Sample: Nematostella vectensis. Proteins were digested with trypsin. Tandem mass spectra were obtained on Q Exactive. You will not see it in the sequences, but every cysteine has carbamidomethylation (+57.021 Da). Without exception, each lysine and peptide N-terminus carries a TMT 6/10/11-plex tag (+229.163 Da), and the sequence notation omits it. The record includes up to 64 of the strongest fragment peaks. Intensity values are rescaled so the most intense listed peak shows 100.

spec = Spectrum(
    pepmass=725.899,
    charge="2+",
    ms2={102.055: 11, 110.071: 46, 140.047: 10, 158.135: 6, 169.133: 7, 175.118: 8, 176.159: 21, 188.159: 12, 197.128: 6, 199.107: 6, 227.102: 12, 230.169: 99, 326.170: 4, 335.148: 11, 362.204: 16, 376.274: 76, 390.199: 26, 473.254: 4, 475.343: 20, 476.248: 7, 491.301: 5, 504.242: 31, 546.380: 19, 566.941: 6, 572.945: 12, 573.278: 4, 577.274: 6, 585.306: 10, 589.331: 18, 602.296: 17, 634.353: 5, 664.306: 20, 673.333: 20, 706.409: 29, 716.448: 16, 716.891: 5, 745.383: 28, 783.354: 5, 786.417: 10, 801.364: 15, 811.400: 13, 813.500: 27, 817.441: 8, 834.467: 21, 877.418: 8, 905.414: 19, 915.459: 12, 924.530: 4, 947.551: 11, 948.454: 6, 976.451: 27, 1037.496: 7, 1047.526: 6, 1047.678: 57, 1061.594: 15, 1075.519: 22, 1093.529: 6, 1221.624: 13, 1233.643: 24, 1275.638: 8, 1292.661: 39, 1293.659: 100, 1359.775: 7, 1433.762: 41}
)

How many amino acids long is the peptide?
8 residues in total.

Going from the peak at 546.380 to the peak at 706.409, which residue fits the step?
Gap 160.029: cysteine (C) with carbamidomethylation, residue mass 160.031.

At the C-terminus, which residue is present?
Lysine, symbol K.

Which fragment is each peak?
376.27 [y(1)] | 475.34 [y(2)] | 546.38 [y(3)] | 706.41 [y(4)] | 834.47 [y(5)] | 947.55 [y(6)] | 1061.59 [y(7)] | 390.20 [b(1)] | 504.24 [b(2)] | 745.38 [b(4)] | 905.41 [b(5)] | 976.45 [b(6)] | 1075.52 [b(7)] | 817.44 [y(5)-NH3] | 362.20 [a(1)] | 476.25 [a(2)] | 589.33 [a(3)] | 877.42 [a(5)] | 948.45 [a(6)] | 1047.53 [a(7)] | 716.89 [prec-H2O^2+] | 230.17 [intact tag]

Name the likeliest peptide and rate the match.
- CNLQCAVK | near certain, 99%

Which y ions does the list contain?
y1, y2, y3, y4, y5, y6 and y7.